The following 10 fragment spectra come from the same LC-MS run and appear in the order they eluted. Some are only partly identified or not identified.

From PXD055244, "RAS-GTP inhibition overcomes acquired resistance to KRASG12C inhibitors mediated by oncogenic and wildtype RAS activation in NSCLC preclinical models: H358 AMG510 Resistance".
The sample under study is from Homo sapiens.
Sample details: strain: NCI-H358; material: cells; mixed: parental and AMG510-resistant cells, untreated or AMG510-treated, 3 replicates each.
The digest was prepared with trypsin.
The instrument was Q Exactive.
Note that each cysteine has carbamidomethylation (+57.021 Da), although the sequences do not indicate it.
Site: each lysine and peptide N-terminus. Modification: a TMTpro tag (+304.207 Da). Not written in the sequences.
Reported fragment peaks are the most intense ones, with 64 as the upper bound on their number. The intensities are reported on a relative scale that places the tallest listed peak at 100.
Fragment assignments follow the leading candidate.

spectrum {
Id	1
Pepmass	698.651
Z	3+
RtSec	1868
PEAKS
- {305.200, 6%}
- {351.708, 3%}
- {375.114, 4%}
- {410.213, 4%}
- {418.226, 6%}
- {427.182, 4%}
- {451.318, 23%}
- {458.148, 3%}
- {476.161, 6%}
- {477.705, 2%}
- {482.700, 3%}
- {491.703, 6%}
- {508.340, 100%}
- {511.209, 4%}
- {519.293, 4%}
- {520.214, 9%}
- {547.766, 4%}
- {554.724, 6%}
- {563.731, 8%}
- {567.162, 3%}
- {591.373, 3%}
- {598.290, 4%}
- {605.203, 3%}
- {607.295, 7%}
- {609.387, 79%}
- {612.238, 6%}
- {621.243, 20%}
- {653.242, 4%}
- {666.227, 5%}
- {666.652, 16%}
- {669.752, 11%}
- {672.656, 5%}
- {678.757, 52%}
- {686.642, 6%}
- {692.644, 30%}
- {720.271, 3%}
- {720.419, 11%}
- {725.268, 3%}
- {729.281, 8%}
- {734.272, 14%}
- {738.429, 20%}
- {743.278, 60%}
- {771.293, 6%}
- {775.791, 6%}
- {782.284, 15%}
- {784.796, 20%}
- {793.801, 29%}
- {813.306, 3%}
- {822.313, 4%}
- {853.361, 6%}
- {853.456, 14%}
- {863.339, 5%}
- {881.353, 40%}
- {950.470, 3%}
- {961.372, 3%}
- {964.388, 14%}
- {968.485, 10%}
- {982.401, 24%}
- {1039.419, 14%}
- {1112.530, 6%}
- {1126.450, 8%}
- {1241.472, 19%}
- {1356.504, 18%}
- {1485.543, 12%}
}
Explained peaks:
y1: 451.318
y2: 508.340
y3: 609.387
y3^2+: 305.200
y4: 738.429
b9: 1356.504
b10: 1485.543
y3-H2O: 591.373
y4-H2O: 720.419
precursor-H2O^3+: 692.644
Rank 1: MEAET(ph)GSS(ph)VETGK
Probability correct: 40%
Competing matches: MEAET(ph)GS(ph)SVETGK (40%); MEAETGS(ph)S(ph)VETGK (10%)
The fragments leave the site open.
Organism: Homo sapiens

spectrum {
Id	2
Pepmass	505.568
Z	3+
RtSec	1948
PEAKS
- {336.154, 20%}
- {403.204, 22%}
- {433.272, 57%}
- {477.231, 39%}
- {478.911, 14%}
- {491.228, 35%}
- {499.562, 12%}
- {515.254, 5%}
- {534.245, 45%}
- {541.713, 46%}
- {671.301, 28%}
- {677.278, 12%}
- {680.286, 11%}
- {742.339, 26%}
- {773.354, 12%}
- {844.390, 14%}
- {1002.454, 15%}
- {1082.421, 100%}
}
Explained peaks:
y4: 403.204
y5: 534.245
y6: 671.301
y6^2+: 336.154
y7: 742.339
y9: 1082.421
y9^2+: 541.713
b1: 433.272
b3: 773.354
b4: 844.390
b5^2+: 491.228
precursor-H2O^3+: 499.562
Rank 1: QPY(ph)AHMNGGR
Probability correct: 99%
Elemental formula: C55[13C]7H97N18[15N]2O20PS
Share of listed intensity explained: 81%
Organism: Homo sapiens
Order not fixed by the main ion series: P2-Y3, N7-R10

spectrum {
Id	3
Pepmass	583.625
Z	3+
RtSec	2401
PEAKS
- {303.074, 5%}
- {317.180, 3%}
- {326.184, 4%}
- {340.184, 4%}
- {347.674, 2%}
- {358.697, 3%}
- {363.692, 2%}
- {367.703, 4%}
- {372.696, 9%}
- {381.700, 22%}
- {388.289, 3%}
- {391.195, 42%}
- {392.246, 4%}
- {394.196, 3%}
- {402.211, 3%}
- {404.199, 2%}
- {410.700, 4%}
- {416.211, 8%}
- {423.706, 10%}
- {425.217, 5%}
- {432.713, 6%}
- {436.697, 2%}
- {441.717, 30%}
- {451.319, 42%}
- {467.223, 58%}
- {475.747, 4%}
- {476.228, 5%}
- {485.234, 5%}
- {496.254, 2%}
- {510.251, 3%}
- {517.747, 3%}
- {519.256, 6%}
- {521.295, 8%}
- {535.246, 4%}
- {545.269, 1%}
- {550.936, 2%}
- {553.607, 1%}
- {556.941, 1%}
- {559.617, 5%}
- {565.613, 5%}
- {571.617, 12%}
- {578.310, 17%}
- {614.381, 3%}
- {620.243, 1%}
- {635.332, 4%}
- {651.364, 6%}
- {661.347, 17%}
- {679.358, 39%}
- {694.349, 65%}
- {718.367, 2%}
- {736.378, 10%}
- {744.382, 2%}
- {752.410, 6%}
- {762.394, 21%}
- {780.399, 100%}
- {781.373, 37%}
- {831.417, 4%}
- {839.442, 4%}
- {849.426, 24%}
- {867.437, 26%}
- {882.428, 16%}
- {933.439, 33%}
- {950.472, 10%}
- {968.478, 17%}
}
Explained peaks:
y1: 451.319
y2: 694.349
y2^2+: 347.674
y3: 781.373
y3^2+: 391.195
y4: 882.428
y4^2+: 441.717
y5^2+: 485.234
b1: 392.246
b3: 578.310
b4: 679.358
b5: 780.399
b6: 867.437
b7: 968.478
y4-H2O^2+: 432.713
y5-H2O^2+: 476.228
b4-H2O: 661.347
b5-H2O: 762.394
b6-H2O: 849.426
b7-H2O: 950.472
a4: 651.364
a5: 752.410
a6: 839.442
Rank 1: SEGTTSTSY(ph)K
Probability correct: 99%
Elemental formula: C59[13C]14H120N13[15N]4O29P
Share of listed intensity explained: 67%
Organism: Homo sapiens
Order not fixed by the main ion series: E2-G3

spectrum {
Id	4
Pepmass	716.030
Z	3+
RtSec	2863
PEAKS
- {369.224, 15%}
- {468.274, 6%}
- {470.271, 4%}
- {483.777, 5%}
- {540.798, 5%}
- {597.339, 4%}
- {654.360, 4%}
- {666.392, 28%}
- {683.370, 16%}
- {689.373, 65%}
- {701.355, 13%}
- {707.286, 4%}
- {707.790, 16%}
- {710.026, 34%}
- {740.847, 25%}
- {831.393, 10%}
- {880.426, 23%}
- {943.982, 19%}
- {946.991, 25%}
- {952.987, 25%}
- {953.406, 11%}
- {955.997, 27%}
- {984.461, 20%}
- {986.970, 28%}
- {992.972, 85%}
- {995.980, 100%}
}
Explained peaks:
y3: 369.224
y4: 470.271
y6: 666.392
y9^2+: 483.777
y10^2+: 540.798
y11^2+: 597.339
y13^2+: 654.360
b1: 468.274
b5: 953.406
b10^2+: 740.847
y15-NH3^2+: 831.393
b13-H2O^2+: 880.426
precursor-H3PO4^3+: 683.370
precursor-H2O^3+: 710.026
Rank 1: YQY(ph)GGLNSGRPVTPPR
Probability correct: 80%
Competing matches: Y(ph)QYGGLNSGRPVTPPR (15%)
The fragments leave the site open.
Organism: Homo sapiens

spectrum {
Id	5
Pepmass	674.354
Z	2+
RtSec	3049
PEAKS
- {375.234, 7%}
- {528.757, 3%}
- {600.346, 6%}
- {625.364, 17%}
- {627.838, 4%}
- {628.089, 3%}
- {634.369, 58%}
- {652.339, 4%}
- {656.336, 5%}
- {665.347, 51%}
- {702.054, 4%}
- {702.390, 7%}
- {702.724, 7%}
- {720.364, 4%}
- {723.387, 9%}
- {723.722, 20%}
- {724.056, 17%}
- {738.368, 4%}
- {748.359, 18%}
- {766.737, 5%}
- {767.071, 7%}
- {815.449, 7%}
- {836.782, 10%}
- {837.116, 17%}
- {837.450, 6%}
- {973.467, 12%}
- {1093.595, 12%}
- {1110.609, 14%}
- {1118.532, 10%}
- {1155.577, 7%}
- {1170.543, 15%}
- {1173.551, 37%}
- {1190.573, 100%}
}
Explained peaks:
y3: 375.234
y5: 600.346
b3: 748.359
b5: 973.467
b7-H2O: 1155.577
a3: 720.364
precursor-H3PO4^2+: 625.364
precursor-H2O^2+: 665.347
Rank 1: SY(ph)LPQTVR
Probability correct: 85%
Competing matches: anything else (15%)
Elemental formula: C51[13C]7H96N13[15N]2O19P
Share of listed intensity explained: 24%
Organism: Homo sapiens
Order not fixed by the main ion series: S1-L3, P4-Q5, T6-R8

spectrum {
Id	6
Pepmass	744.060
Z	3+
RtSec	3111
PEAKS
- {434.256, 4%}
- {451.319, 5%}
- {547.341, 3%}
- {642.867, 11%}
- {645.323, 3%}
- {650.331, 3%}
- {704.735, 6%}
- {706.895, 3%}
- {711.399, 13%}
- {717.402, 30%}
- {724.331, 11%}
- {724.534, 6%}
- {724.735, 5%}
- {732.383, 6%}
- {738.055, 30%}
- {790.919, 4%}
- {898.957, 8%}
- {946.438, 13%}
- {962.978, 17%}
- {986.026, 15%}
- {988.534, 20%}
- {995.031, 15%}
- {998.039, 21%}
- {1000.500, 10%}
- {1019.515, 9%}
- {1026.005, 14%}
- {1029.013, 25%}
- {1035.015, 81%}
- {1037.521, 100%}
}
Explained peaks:
y8: 946.438
y11^2+: 790.919
y13^2+: 898.957
b1: 434.256
b3: 650.331
b6^2+: 642.867
b8^2+: 706.895
b12-H2O^2+: 962.978
b13-H2O^2+: 1019.515
precursor-H3PO4^3+: 711.399
precursor-H2O^3+: 738.055
Rank 1: ESETTKGAY(ph)SLSIR
Probability correct: 90%
Elemental formula: C81[13C]14H159N20[15N]4O34P
Share of listed intensity explained: 23%
Order not fixed by the main ion series: S2-E3, T4-K6, G7-A8, Y9-R14

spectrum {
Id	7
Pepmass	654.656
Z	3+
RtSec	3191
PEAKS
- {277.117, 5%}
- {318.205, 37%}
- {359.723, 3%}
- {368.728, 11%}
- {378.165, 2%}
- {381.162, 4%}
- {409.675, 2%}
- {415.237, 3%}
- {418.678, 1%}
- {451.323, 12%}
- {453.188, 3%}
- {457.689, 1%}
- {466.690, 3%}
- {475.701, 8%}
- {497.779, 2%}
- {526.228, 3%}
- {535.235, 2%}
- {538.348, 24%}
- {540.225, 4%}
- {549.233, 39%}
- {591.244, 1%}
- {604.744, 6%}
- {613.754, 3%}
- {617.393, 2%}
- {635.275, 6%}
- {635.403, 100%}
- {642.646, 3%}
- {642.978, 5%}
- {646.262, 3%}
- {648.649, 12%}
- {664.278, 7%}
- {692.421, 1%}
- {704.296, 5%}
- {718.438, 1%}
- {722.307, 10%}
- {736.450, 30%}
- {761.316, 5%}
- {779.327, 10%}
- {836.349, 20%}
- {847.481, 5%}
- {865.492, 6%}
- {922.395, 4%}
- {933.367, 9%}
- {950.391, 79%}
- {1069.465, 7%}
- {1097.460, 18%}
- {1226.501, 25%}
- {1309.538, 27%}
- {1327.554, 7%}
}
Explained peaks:
y1: 451.323
y2: 538.348
y3: 635.403
y3^2+: 318.205
y4: 736.450
y4^2+: 368.728
y5: 865.492
b2: 635.275
b3: 722.307
b4: 779.327
b5: 836.349
b6: 950.391
b7: 1097.460
b8: 1226.501
b9: 1327.554
y3-H2O: 617.393
y4-H2O: 718.438
y4-H2O^2+: 359.723
y5-H2O: 847.481
y6-H2O^2+: 497.779
b3-H2O: 704.296
b4-H2O: 761.316
b6-NH3: 933.367
b9-H2O: 1309.538
a6: 922.395
a7: 1069.465
precursor-H2O^3+: 648.649
internal FE: 277.117
internal FET: 378.165
Rank 1: Y(ph)SSGGNFETPSK
Probability correct: 99%
Elemental formula: C71[13C]14H131N16[15N]4O30P
Share of listed intensity explained: 82%
Organism: Homo sapiens
Order not fixed by the main ion series: Y1-S2

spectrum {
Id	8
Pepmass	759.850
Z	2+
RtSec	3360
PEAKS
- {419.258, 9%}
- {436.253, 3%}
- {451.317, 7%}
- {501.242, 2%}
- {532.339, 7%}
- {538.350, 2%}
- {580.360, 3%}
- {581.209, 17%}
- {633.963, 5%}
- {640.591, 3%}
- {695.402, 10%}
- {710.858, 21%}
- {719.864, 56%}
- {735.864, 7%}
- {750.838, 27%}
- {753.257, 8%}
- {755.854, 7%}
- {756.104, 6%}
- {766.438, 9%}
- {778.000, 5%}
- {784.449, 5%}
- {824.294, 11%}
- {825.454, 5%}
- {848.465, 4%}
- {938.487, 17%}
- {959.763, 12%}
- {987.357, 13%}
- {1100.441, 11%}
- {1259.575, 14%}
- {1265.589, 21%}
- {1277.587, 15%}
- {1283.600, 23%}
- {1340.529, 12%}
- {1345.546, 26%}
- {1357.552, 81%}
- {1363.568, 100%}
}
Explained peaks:
y3: 581.209
y5: 753.257
y6: 824.294
y7: 987.357
y8: 1100.441
b1: 419.258
b2: 532.339
b3: 695.402
b4: 766.438
b6: 938.487
precursor-H3PO4^2+: 710.858
precursor-H2O^2+: 750.838
Rank 1: NLYAGDY(ph)YR
Probability correct: 50%
Competing matches: NLYAGDYY(ph)R (50%)
The fragments leave the site open.
Organism: Homo sapiens

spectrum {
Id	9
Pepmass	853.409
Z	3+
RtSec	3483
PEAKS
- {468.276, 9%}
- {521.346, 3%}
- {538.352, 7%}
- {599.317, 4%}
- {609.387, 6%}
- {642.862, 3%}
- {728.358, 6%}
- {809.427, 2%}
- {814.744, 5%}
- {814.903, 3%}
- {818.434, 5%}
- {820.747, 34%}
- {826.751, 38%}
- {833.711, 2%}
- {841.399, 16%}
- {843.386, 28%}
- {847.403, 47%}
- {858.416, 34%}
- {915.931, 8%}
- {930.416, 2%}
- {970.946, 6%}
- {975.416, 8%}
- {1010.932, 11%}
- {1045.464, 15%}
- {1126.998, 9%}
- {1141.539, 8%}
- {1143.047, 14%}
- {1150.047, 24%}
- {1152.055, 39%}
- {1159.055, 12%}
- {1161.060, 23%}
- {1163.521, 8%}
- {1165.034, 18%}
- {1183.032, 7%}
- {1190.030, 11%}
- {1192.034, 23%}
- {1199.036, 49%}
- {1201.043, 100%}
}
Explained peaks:
y2: 538.352
y3: 609.387
y4^2+: 521.346
y5^2+: 642.862
y7^2+: 814.903
y8^2+: 858.416
y9^2+: 915.931
b1: 468.276
b2: 599.317
b3: 728.358
b4: 843.386
b5: 930.416
b9^2+: 975.416
b10^2+: 1010.932
precursor-H3PO4^3+: 820.747
precursor-H2O^3+: 847.403
Rank 1: YMEDSTY(ph)Y(ph)KASK
Probability correct: 70%
Competing matches: YMEDST(ph)YY(ph)KASK (25%)
The fragments leave the site open.
Organism: Homo sapiens

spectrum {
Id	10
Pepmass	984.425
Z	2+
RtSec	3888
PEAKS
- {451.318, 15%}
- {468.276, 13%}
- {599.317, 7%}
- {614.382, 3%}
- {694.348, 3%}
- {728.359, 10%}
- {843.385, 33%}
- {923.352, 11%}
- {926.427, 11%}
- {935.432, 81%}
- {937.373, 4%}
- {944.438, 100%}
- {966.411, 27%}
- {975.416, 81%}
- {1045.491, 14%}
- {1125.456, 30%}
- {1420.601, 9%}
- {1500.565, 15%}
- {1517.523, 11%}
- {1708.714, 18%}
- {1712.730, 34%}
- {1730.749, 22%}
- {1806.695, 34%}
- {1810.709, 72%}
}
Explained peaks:
y1: 451.318
y2: 694.348
y3: 937.373
y5: 1125.456
y8: 1500.565
b1: 468.276
b2: 599.317
b3: 728.359
b4: 843.385
b8: 1517.523
precursor-H3PO4^2+: 935.432
precursor-H2O^2+: 975.416
Rank 1: YMEDSTY(ph)Y(ph)K
Probability correct: 95%
Elemental formula: C70[13C]14H126N12[15N]4O31P2S
Share of listed intensity explained: 46%
Organism: Homo sapiens
Order not fixed by the main ion series: S5-T6